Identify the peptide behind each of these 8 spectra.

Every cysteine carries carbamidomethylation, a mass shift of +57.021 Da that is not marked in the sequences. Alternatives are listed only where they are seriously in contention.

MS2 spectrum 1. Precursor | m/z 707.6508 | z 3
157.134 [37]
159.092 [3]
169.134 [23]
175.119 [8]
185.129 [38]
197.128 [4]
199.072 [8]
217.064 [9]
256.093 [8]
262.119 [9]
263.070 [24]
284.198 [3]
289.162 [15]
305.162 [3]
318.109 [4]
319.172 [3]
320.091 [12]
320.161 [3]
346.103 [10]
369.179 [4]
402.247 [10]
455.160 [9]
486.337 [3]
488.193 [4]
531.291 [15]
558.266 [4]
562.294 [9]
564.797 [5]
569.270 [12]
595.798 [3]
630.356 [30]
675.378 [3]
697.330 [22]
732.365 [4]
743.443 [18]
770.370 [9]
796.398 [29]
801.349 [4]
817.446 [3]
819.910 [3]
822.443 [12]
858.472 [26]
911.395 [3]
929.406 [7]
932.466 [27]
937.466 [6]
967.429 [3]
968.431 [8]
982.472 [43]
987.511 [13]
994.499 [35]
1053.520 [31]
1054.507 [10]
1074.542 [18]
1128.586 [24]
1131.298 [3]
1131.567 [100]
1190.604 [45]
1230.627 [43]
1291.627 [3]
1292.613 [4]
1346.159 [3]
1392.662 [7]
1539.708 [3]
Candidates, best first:
1. M[Oxidation]DGYVFTTHAWVQSYGSR (confidence 0.90)
Modified residues: oxidation on M1 | Chemical formula: C95H133N25O29S | Monoisotopic mass: 2119.9422 Da | Precursor mass error: -5.5 ppm | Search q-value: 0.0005 | Source protein: 5-methyltetrahydropteroyltriglutamate--homocysteine S-methyltransferase (BJF96_g7492, A0A2J8FR33) | Location: 506-523 | Precursor neutral mass: 2119.931 Da | Order taken from the database: M1-D2, S14-Y15, G16-S17
Fragment ions:
imm. W	159.092
y1	175.119
b2-CH4SO	199.072
b3-CH4SO	256.093
b2	263.070
y3	319.172
b3	320.091
int(GYV)	320.161
y5	569.270
y10++	595.798
y6	697.330
y13++	770.370
y7	796.398
y14++	819.910
y8	982.472
y9	1053.520
y11	1291.627
y12	1392.662
y13	1539.708

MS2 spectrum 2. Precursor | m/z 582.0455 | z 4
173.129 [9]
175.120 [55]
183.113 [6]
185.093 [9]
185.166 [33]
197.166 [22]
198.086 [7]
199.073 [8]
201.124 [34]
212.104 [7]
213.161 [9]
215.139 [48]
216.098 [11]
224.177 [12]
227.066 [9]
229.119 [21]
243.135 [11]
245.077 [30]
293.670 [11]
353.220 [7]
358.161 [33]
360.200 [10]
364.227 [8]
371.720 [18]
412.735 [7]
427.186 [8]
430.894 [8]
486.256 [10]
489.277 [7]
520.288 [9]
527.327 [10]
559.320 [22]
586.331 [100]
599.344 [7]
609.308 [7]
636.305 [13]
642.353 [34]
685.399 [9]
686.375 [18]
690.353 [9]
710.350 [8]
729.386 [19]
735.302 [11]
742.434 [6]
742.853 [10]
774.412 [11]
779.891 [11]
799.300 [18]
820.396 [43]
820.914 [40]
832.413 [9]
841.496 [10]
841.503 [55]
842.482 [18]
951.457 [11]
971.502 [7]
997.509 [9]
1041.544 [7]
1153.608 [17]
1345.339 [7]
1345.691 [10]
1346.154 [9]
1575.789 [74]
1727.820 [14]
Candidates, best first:
1. KLEDLSPSTHNM[Oxidation]DVPNVTRR (confidence 0.90)
Modified residues: oxidation on M12 | Chemical formula: C96H161N31O34S | Monoisotopic mass: 2324.1543 Da | Precursor mass error: -0.6 ppm | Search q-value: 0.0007 | Source protein: Eukaryotic translation initiation factor 5A (BJF96_g2494, A0A2J8CAU8) | Location: 72-91 | Precursor neutral mass: 2324.153 Da | Order taken from the database: K1-D4, P7-T9, N11-D13, P15-R19
Fragment ions:
y1	175.120
b2-H2O	224.177
b3-H2O	353.220
int(LED)	358.161
y6++	371.720
b4	486.256
b5	599.344
y10++	609.308
b6	686.375
y6	742.434
y14++	820.396
y7	841.503
b9	971.502
y10-CH4SO	1153.608

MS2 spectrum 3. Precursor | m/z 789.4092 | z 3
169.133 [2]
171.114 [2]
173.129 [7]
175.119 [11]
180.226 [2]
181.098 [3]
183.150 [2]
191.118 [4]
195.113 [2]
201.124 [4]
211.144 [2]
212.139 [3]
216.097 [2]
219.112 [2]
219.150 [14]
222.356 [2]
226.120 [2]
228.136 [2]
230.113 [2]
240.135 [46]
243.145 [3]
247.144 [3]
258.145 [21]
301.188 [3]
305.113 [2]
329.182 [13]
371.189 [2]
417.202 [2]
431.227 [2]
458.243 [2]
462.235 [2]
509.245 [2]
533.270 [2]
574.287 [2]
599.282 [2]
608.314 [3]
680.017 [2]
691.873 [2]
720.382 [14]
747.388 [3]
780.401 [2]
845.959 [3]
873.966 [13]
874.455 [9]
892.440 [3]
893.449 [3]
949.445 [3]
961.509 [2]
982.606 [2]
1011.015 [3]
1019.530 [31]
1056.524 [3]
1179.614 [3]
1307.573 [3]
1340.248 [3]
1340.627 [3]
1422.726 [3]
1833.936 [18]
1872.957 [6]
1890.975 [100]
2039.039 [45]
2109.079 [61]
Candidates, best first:
1. GTVAFGSGLHGWAFTIRQFASR (confidence 0.90)
Modified residues: none | Chemical formula: C109H160N32O28 | Monoisotopic mass: 2365.2080 Da | Precursor mass error: -0.9 ppm | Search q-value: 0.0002 | Source protein: Elongation factor 2 (BJF96_g2398, A0A2J8CTE7) | Location: 209-230 | Precursor neutral mass: 2365.206 Da | Order taken from the database: G1-V3, G8-H10, W12-R17, Q18-S21
Fragment ions:
int(VA)	171.114
int(TV-CO)	173.129
y1	175.119
int(AF-CO)	191.118
int(TV)	201.124
int(AF)	219.112
b3-H2O	240.135
b3	258.145
a4	301.188
b4	329.182
b5-H2O	458.243
b6	533.270
y5	608.314
y11++	691.873
y12++	720.382
y6-NH3	747.388
y13-NH3++	780.401
y15++	873.966
y18-NH3++	1011.015
y18++	1019.530
y12-NH3	1422.726
y16	1833.936
y17-H2O	1872.957
y17	1890.975
y19	2109.079

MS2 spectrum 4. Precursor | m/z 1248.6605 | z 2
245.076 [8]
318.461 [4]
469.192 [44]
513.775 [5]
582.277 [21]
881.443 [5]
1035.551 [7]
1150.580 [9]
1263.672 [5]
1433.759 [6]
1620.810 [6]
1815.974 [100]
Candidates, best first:
1. [Gln->pyro-Glu]-QLEDLVPVWAVLDYTNAALVQR (confidence 0.90)
Modified residues: cyclisation to pyroglutamate on the N-terminus | Chemical formula: C115H178N28O34 | Monoisotopic mass: 2495.3060 Da | Precursor mass error: +0.2 ppm | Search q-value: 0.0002 | Source protein: ACT domain-containing protein (BJF96_g7931, A0A2J8CV05) | Location: 143-164 | Precursor neutral mass: 2495.306 Da | Order taken from the database: Q1-D4, P7-W9, A10-V11, Y14-R22
Fragment ions:
int(ED)	245.076
b4	469.192
b5	582.277
y9	1035.551
y10	1150.580
y11	1263.672
y13	1433.759
y16	1815.974

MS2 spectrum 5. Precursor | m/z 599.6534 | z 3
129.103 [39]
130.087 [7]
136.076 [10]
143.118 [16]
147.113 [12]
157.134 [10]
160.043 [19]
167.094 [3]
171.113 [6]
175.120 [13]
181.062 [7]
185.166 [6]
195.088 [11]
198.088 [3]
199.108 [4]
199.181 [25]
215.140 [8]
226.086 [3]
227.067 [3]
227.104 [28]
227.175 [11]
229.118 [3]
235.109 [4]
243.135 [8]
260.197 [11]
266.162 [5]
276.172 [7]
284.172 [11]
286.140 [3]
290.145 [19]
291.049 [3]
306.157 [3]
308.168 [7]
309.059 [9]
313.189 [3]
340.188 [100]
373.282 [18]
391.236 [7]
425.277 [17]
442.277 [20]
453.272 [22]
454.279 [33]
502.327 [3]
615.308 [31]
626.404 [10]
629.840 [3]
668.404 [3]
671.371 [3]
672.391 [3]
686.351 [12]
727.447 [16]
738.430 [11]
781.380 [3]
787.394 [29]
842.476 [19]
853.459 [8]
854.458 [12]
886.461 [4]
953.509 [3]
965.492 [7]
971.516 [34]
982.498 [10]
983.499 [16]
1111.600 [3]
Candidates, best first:
1. QDPSKIELVTAPLDDR (confidence 0.90)
Modified residues: none | Chemical formula: C77H129N21O28 | Monoisotopic mass: 1795.9316 Da | Precursor mass error: +3.8 ppm | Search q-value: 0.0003 | Precursor neutral mass: 1795.938 Da | Order taken from the database: Q1-L8, P12-D14
Fragment ions:
y1	175.120
b2-NH3	227.067
y2	290.145
y5	615.308
y6	686.351
b7-NH3	781.380
y7	787.394
y8	886.461
b10	1111.600

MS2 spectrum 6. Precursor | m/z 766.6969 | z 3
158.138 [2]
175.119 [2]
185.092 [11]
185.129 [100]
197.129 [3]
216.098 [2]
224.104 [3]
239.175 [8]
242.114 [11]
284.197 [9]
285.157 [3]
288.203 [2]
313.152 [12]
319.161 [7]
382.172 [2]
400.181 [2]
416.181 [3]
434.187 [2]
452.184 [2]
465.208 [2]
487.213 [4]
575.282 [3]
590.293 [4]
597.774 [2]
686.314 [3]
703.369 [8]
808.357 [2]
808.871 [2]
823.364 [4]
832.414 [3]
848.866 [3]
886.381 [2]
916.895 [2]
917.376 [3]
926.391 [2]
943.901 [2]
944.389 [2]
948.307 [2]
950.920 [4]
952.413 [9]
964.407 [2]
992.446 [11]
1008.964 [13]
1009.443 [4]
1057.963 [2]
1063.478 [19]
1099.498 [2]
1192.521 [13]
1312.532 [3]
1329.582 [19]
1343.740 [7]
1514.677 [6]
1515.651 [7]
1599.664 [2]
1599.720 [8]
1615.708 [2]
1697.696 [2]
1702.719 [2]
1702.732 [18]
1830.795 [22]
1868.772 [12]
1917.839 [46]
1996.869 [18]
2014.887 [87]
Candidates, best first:
1. AIVPSGASTGQHEACELRDGDK (confidence 0.99)
Modified residues: only the fixed ones | Chemical formula: C93H152N30O36S | Monoisotopic mass: 2297.0706 Da | Precursor mass error: -0.8 ppm | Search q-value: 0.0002 | Source protein: Enolase (BJF96_g7533, A0A2J8FR21) | Location: 33-54 | Precursor neutral mass: 2297.069 Da | Order taken from the database: A1-I2, G6-A7, G10-Q11, G20-K22
Fragment ions:
int(PS)	185.092
b2	185.129
int(VP)	197.129
int(SGA)	216.098
int(PSG-H2O)	224.104
int(PSG)	242.114
b3	284.197
int(PSGA)	313.152
y3	319.161
int(PSGAS)	400.181
y4-H2O	416.181
y4	434.187
int(GQHE)	452.184
y5	590.293
y6	703.369
y14++	808.357
y7	832.414
y18-NH3++	950.920
y8	992.446
y9	1063.478
y10	1192.521
y11	1329.582
y13	1514.677
y14	1615.708
y15	1702.732
y17	1830.795
y18	1917.839
y19-H2O	1996.869
y19	2014.887

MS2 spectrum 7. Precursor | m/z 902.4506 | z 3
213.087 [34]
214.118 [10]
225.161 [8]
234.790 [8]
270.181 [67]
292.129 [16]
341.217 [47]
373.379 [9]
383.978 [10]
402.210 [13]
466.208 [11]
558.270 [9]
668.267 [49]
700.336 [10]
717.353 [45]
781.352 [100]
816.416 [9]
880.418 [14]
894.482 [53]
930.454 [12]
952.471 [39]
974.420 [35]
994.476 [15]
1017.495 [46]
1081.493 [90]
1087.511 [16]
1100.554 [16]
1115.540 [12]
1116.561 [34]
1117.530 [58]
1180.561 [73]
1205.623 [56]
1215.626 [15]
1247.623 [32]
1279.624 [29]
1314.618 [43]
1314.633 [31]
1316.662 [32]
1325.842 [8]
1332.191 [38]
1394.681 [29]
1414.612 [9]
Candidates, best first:
1. VAVAPDGNGGLYQALVVSNVLSDM[Oxidation]GSR (confidence 0.90)
Modified residues: oxidation on M24 | Chemical formula: C115H189N33O40S | Monoisotopic mass: 2704.3490 Da | Precursor mass error: -7.0 ppm | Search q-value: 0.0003 | Source protein: UDP-N-acetylglucosamine diphosphorylase (BJF96_g807, A0A2J8F5S4) | Location: 242-268 | Precursor neutral mass: 2704.330 Da | Order taken from the database: V1-V3, P5-L15, S18-N19, S22-D23, M24-R27
Fragment ions:
b3	270.181
b4	341.217
y4-CH4SO	402.210
y4	466.208
y6	668.267
y7-CH4SO	717.353
y7	781.352
y8-CH4SO	816.416
y8	880.418
y10-CH4SO	1017.495
y10	1081.493
y11-CH4SO	1116.561
y11	1180.561
y12-CH4SO	1215.626
y12	1279.624

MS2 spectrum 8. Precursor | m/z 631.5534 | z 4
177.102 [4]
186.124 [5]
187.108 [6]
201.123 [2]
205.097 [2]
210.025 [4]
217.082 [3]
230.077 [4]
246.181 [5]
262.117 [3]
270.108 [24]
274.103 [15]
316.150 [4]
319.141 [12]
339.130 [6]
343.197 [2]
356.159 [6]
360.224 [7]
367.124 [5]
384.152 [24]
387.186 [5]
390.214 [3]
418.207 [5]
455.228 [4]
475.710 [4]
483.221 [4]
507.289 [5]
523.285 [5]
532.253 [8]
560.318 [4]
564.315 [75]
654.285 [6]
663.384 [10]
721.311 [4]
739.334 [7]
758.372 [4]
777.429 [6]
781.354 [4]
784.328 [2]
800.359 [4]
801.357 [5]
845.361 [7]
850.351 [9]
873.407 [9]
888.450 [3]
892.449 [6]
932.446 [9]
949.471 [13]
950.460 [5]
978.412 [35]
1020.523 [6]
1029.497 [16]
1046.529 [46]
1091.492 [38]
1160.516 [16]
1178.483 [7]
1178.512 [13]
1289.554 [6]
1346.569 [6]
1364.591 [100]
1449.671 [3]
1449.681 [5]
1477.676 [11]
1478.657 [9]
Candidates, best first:
1. SVEMHHEQLSEGLPGDNVGFNVK (confidence 0.99)
Modified residues: none | Chemical formula: C108H167N31O37S | Monoisotopic mass: 2522.1860 Da | Precursor mass error: -0.6 ppm | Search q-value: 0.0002 | Precursor neutral mass: 2522.184 Da | Order taken from the database: S1-V2, M4-H6, V22-K23
Fragment ions:
int(GF-CO)	177.102
b2	187.108
int(LS)	201.123
int(GF)	205.097
int(SE)	217.082
int(DN)	230.077
y2	246.181
int(FN)	262.117
int(PGD)	270.108
int(SEG)	274.103
b3	316.150
int(GFN)	319.141
y3-NH3	343.197
y3	360.224
int(PGDN)	384.152
int(LSEG)	387.186
int(NVGF)	418.207
int(PGDNV)	483.221
y4	507.289
y5	564.315
b11++	654.285
y6	663.384
b6	721.311
b13++	739.334
y7	777.429
b7	850.351
y8	892.449
y9-NH3	932.446
y9	949.471
b8	978.412
y10-NH3	1029.497
y10	1046.529
b9	1091.492
b10-H2O	1160.516
b10	1178.512
b11-H2O	1289.554
b12-H2O	1346.569
b12	1364.591
a13	1449.681
b13	1477.676

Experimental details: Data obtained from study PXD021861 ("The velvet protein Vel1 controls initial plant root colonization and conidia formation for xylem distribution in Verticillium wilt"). The sample material stems from Verticillium dahliae JR2. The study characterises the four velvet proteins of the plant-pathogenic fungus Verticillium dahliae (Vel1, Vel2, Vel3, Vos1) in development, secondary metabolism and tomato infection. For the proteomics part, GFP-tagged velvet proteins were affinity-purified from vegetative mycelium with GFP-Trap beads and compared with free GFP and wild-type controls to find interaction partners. Peptides were produced with trypsin as the protease. Data were collected on Q Exactive HF. Fragments with a clear isotope pattern were recalculated as singly charged ions.